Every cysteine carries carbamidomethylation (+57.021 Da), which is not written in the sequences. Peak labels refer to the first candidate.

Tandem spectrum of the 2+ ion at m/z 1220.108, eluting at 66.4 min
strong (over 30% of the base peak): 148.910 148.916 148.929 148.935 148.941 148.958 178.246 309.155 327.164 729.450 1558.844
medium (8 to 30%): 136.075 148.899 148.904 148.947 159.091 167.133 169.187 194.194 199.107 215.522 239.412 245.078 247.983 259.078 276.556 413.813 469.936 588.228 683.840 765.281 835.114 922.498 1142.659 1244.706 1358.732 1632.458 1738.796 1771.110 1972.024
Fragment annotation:
* 1558.844 = y14
* 729.450 = y7
* 1358.732 = y12
* 588.228 = b5-H2O
* 1142.659 = y10
* 136.075 = Imm-Y
* 245.078 = b2
* 159.091 = Imm-W
Putative peptide: EDYPTQFSLDTNWIAALVEVK
Reliability: high, 90%
Runners-up: nothing close
Formula: C112H167N25O36; Theoretical neutral mass: 2438.2006 Da; Explained intensity: 18%; Neutral mass: 2438.201 Da

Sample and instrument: The biological material was derived from Prevotella intermedia ATCC 25611 = DSM 20706. The digest was prepared with trypsin. The spectra were recorded on Orbitrap Fusion Lumos.